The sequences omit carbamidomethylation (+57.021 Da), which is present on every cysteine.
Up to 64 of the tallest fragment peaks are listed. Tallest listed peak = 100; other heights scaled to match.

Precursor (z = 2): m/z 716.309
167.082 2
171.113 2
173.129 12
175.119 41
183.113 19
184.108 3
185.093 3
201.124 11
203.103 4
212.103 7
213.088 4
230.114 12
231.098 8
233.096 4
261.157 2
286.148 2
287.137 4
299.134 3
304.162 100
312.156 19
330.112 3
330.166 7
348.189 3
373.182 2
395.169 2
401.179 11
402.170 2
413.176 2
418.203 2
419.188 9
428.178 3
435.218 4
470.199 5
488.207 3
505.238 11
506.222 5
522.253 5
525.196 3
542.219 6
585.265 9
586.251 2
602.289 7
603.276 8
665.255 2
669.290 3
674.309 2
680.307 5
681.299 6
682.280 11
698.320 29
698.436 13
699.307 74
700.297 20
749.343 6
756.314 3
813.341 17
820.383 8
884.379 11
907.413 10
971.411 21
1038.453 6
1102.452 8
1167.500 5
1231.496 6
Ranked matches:
1) VTEMSAGSM(+15.99)SSSNK	0.99
Elemental formula: C54H94N16O25S2
Calculated monoisotopic mass: 1430.6017 Da
Matched intensity: 29%
Bond coverage: 11 of 13
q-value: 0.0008
Taxon: Bombyx mori
Neutral mass: 1430.603 Da
Termini: one end was not made by the enzyme
Ion assignments:
167.082 2 unknown
171.113 2 unknown
173.129 12 a2
175.119 41 unknown
183.113 19 b2-H2O
184.108 3 unknown
185.093 3 unknown
201.124 11 b2
203.103 4 unknown
212.103 7 unknown
213.088 4 unknown
230.114 12 unknown
231.098 8 unknown
233.096 4 unknown
261.157 2 y2
286.148 2 unknown
287.137 4 unknown
299.134 3 unknown
304.162 100 unknown
312.156 19 b3-H2O
330.112 3 unknown
330.166 7 b3
348.189 3 y3
373.182 2 unknown
395.169 2 unknown
401.179 11 unknown
402.170 2 unknown
413.176 2 unknown
418.203 2 unknown
419.188 9 unknown
428.178 3 unknown
435.218 4 y4
470.199 5 unknown
488.207 3 unknown
505.238 11 unknown
506.222 5 unknown
522.253 5 y5
525.196 3 unknown
542.219 6 unknown
585.265 9 unknown
586.251 2 unknown
602.289 7 unknown
603.276 8 unknown
665.255 2 unknown
669.290 3 y6
674.309 2 unknown
680.307 5 unknown
681.299 6 unknown
682.280 11 unknown
698.320 29 unknown
698.436 13 unknown
699.307 74 unknown
700.297 20 unknown
749.343 6 y8-CH4SO
756.314 3 y7
813.341 17 y8
820.383 8 y9-CH4SO
884.379 11 y9
907.413 10 y10-CH4SO
971.411 21 y10
1038.453 6 y11-CH4SO
1102.452 8 y11
1167.500 5 y12-CH4SO
1231.496 6 y12

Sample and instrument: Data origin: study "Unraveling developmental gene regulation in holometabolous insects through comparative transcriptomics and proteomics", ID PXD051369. Material from Bombyx mori was analysed. Conditions of this sample: material: whole animal; time: egg, freshly laid (white); stage: egg. The proteins had been digested by trypsin. The spectra come from Orbitrap Exploris 480, and fragmentation was by HCD.